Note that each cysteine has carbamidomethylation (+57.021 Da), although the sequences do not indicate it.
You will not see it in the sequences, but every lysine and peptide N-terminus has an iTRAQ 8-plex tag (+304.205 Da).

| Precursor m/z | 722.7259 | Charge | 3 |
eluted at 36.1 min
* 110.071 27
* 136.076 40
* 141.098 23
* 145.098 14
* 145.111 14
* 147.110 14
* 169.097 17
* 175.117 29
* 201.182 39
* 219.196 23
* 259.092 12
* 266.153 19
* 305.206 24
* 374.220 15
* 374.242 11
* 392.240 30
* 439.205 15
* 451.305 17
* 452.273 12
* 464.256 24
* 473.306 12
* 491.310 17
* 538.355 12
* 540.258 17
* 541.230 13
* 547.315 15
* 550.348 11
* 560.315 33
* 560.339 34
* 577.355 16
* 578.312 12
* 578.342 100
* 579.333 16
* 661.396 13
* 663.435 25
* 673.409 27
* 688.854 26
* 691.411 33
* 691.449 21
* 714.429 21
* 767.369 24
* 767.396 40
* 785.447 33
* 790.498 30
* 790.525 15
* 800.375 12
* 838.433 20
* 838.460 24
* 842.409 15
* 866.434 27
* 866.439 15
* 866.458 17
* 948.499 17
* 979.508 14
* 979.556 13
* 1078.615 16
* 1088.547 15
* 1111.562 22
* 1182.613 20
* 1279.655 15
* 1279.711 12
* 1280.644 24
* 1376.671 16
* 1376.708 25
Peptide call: SVSIVPPAYYAHLAAFR 99%
Chemical formula: C96[13C]7H156N25[15N]O25
Error: -17.6 ppm
Intensity explained: 46%
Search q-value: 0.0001
Fragment ions:
b3	578.34
Imm-Y	136.08
b3-H2O	560.34
y5-NH3	560.32
y7	785.45
b1	392.24
b5	790.50
y1	175.12
Imm-H	110.07
b4-H2O	673.41
y12^2+	688.85
y12	1376.71
y4	464.26
y15^2+	838.46
y9	1111.56
y10	1182.61
b2	491.31
y8	948.50
int. PA	169.10
y5	577.36
y11	1279.66
b2-H2O	473.31
a3	550.35

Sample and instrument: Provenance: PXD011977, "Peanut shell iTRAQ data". Sampled organism(s): Arachis hypogaea. Sample conditions: run type: fraction series; material: shell; extract: high-pH reversed-phase peptide fraction; itraq channels: mixed treatment conditions. Protease used: trypsin. The instrument used was TripleTOF 5600.